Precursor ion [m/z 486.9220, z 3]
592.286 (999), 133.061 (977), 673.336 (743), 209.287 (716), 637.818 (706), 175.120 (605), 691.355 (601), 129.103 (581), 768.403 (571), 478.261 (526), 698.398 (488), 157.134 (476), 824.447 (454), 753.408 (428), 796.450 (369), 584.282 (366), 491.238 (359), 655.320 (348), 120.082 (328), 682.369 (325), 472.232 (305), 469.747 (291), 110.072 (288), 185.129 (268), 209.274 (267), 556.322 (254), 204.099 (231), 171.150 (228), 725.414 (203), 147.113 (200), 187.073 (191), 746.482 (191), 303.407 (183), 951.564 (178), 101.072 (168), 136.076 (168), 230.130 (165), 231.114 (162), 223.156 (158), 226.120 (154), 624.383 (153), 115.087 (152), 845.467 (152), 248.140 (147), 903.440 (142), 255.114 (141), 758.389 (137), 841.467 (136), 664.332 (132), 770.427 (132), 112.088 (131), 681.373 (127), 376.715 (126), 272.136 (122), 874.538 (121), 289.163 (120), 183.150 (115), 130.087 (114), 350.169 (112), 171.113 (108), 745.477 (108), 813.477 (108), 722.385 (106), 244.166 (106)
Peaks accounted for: 175.120 y1 | 289.163 y2 | 491.238 y3 | 592.286 y4 | 691.355 y5 | 903.440 y7 | 637.818 y10++ | 673.336 y11++ | 185.129 b2 | 556.322 b5 | 768.403 b7 | 272.136 y2-NH3 | 664.332 y11-H2O++ | 157.134 a2 | 112.088 imm(R-NH3)
Suggested sequence: LATRNPDVTW(+15.99)NR, 90%
Molecular formula: C62H99N21O20
Monoisotopic mass: 1457.7375 Da
Error: +4.5 ppm
Matched intensity: 34%
Bonds covered: 8 of 11
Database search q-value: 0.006
Organism: Drosophila melanogaster
Precursor neutral mass: 1457.744 Da
Order not shown by the fragments: T3-N5, P6-D7

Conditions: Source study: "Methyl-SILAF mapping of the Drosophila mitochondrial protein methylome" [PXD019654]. The sample originates from Drosophila melanogaster. Enzyme: trypsin. How were the ions fragmented? By HCD.